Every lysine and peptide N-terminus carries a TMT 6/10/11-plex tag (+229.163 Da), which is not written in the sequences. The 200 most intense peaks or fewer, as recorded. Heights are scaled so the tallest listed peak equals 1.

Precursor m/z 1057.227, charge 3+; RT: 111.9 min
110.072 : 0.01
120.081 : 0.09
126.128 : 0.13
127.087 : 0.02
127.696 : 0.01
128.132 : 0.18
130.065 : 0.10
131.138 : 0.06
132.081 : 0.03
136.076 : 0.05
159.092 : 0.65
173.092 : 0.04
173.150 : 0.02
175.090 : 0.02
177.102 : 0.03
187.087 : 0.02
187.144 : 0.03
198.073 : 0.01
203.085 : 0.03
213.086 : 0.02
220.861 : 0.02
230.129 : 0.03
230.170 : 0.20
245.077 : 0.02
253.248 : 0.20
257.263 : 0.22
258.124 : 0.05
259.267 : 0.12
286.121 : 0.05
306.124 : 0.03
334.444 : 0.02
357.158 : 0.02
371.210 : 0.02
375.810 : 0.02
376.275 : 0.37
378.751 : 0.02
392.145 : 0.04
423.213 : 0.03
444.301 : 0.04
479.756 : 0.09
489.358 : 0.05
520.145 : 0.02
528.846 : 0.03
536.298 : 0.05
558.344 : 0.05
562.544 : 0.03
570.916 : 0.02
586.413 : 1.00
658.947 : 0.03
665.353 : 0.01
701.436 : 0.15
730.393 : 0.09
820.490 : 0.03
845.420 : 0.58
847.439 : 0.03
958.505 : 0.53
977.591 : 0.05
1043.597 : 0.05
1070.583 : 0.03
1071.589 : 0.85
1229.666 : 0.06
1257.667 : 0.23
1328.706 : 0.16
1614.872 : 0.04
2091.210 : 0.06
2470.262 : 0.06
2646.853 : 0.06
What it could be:
1. TINGDDLLWAMATLGFEDYIDPLK | 0.99
Formula: C140[13C]8H227N29[15N]2O43S
Calculated monoisotopic mass: 3168.6459 Da
Share of listed intensity explained: 79%
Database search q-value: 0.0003
Residues the ladder does not order: T1-I2, G4-D5, M11-D18, Y19-I20
What each peak is:
376.275,y1+
489.358,y2+
586.413,y3+
701.436,y4+
977.591,y6+
444.301,b2+
558.344,b3+
730.393,b5+
845.420,b6+
958.505,b7+
1071.589,b8+
1257.667,b9+
1328.706,b10+
847.439,y13-NH3++
1043.597,a8+
1229.666,a9+
173.092,internal AT
175.090,internal AM-CO
203.085,internal AM
213.086,internal DP
230.129,internal WA-CO
245.077,internal ED
258.124,internal WA
371.210,internal LWA
392.145,internal FED
120.081,immonium F
136.076,immonium Y
159.092,immonium W
230.170,intact tag
126.128,reporter ion
128.132,reporter ion
131.138,reporter ion

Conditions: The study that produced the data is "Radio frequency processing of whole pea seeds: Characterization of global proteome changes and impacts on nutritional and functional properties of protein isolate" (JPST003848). In terms of species, the sample is from Lathyrus oleraceus subsp. oleraceus. Sample details: material: seed protein isolate. Digest: trypsin. The instrument used was Q Exactive.